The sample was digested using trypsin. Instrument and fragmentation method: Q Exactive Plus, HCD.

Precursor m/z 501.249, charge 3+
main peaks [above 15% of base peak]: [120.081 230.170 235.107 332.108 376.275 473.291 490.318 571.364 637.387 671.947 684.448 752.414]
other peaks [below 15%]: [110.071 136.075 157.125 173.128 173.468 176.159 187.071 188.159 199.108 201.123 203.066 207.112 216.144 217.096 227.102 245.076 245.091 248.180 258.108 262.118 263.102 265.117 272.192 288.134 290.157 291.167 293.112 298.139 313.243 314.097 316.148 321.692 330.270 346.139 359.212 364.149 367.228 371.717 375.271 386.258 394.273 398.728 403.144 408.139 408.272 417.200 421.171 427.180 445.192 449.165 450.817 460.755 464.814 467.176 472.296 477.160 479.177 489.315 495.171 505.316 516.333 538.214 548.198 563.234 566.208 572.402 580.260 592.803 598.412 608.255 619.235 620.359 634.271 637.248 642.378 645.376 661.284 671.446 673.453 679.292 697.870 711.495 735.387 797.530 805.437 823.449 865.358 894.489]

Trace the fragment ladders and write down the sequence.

Precursor neutral mass is 1500.725 Da (m/z 501.249, charge state 3+).

Start at 19.018 (water plus a proton) and follow the y series from the C-terminus:
y1 376.275: +357.257 = K(+229.16)
y2 490.318: +114.043 = N
y3 637.387: +147.069 = F
y4 752.414: +115.027 = D
y5 823.449: +71.035 = A
y6 894.489: +71.040 = A
From the final y ion to the full peptide (MH+): 607.24 = residues not identified by this step

b-ion series, N-terminus onward, starting at 1.007 (a proton):
b2 201.123: +200.116 = a gap that fits L/I + S, or T + V (order open)
b3 316.148: +115.025 = D
b4 445.192: +129.044 = E
b5 608.255: +163.063 = Y
b6 679.292: +71.037 = A
b? 865.358: +186.066 = a gap that fits W, or A + D, or E + G (order open)
Step from the last b ion to MH+ less water: 618.36 = residues not identified by this step

Reading, N- to C-terminus: <gap 200.116>DEYAADFNK[TMT6plex] (unresolved stretches are given as masses).

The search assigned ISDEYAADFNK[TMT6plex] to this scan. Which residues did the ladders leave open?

200.116 = IS (calculated 200.116)
The peptide's calculated mass is 1500.730 Da.

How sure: very strong
Fragment matches: 120.081 -> Imm-F | 136.075 -> Imm-Y | 173.128 -> a(2) | 187.071 -> internal AD | 201.123 -> b(2) | 203.066 -> internal SD | 207.112 -> internal YA-28 | 230.170 -> tag ion | 235.107 -> internal YA | 245.076 -> internal DE | 258.108 -> internal AAD | 262.118 -> internal FN | 263.102 -> internal DF | 265.117 -> internal EY-28 | 293.112 -> internal EY | 298.139 -> b(3)-18 | 314.097 -> internal SDE-18 | 316.148 -> b(3) | 332.108 -> internal SDE | 346.139 -> internal EYA-18 | 364.149 -> internal EYA | 376.275 -> y(1) | 408.139 -> internal DEY | 417.200 -> a(4) | 421.171 -> internal YAAD | 427.180 -> b(4)-18 | 445.192 -> b(4) | 473.291 -> y(2)-17 | 479.177 -> internal DEYA | 490.318 -> y(2) | 495.171 -> internal SDEY | 580.260 -> a(5) | 608.255 -> b(5) | 620.359 -> y(3)-17 | 637.387 -> y(3) | 661.284 -> b(6)-18 | 679.292 -> b(6) | 735.387 -> y(4)-17 | 752.414 -> y(4) | 805.437 -> y(5)-18 | 823.449 -> y(5) | 865.358 -> b(8) | 894.489 -> y(6)